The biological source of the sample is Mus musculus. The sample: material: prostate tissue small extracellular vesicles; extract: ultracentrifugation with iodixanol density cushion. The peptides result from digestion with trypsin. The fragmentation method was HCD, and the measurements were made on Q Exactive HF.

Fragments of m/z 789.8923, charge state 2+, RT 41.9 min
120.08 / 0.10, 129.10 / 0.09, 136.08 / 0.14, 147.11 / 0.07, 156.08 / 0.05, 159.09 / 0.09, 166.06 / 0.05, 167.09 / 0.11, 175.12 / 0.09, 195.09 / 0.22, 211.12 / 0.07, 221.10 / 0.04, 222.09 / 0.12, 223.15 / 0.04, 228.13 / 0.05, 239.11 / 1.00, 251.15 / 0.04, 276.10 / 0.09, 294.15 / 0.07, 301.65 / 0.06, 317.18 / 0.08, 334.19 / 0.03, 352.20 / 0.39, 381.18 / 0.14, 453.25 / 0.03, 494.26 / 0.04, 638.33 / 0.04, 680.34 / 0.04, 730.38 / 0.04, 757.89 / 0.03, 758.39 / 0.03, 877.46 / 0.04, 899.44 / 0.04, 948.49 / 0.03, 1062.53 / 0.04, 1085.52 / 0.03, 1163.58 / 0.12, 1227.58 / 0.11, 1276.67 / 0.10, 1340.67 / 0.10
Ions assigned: 147.11 [y(1)] | 294.15 [y(2)] | 381.18 [y(3)] | 494.26 [y(4)] | 680.34 [y(5)] | 1227.58 [y(10)] | 1340.67 [y(11)] | 239.11 [b(2)] | 352.20 [b(3)] | 453.25 [b(4)] | 638.33 [b(6)] | 899.44 [b(8)] | 1085.52 [b(9)] | 129.10 [y(1)-H2O] | 317.18 [y(3)-CH4SO] | 730.38 [y(6)-CH4SO] | 877.46 [y(7)-CH4SO] | 948.49 [y(8)-CH4SO] | 1062.53 [y(9)-CH4SO] | 1163.58 [y(10)-CH4SO] | 1276.67 [y(11)-CH4SO] | 221.10 [b(2)-H2O] | 334.19 [b(3)-H2O] | 211.12 [a(2)] | 757.89 [precursor-CH4SO 2+] | 223.15 [int. HI-CO] | 251.15 [int. HI] | 120.08 [immonium F] | 159.09 [immonium W] | 758.39 [precursor-CH4SO 2+ M+1]
Possible identities:
- THITNAFNWLSM(ox)K [99%]
Precursor mass error: +2.5 ppm
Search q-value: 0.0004
Order taken from the database: T1-H2, N5-A6, F7-N8